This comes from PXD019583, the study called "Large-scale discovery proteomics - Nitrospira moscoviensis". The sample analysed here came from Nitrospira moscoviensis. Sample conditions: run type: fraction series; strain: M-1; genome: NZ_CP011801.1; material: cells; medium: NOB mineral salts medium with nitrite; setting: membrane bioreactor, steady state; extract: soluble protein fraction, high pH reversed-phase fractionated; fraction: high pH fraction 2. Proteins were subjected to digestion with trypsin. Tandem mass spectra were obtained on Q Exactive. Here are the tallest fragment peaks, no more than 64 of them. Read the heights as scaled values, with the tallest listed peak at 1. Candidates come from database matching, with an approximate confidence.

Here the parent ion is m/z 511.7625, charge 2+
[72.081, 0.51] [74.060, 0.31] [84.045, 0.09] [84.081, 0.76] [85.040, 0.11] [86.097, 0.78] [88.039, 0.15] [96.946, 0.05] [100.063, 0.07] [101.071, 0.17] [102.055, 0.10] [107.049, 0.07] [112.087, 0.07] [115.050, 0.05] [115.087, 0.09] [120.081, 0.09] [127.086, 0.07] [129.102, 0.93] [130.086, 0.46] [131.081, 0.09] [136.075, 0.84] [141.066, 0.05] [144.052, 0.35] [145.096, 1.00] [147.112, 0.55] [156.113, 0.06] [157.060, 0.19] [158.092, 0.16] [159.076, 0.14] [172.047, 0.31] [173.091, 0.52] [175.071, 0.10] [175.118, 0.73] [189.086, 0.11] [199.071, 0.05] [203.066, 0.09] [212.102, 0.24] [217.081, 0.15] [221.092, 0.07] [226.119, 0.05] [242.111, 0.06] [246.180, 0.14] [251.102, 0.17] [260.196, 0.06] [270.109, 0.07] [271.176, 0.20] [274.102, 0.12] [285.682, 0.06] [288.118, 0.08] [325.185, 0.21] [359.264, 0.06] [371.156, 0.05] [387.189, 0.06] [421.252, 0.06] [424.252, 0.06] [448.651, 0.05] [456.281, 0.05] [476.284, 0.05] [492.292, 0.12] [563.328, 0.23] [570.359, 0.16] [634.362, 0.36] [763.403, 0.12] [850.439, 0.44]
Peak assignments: {"175.12": "y1", "421.25": "y3", "492.29": "y4", "563.33": "y5", "634.36": "y6", "763.40": "y7", "850.44": "y8", "173.09": "b2", "158.09": "y1-NH3", "242.11": "b3-H2O", "371.16": "b4-H2O", "74.06": "a1", "145.10": "a2", "270.11": "internal ASE-H2O", "288.12": "internal ASE", "72.08": "V immonium", "84.05": "E-H2O immonium", "102.06": "E immonium", "112.09": "R-NH3 immonium", "120.08": "F immonium"}
Matches:
1. TASEAAAFVR (confidence 0.99)
Modified residues: none; Precursor error: -8.6 ppm; Bond coverage: 7 of 9; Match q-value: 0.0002; Source protein: Triosephosphate isomerase (tpiA, A0A0K2G987); Location: 15-24; Protein's organism: Nitrospira moscoviensis; Precursor neutral mass: 1021.510 Da; Order not fixed by the main ion series: T1-A2, F8-V9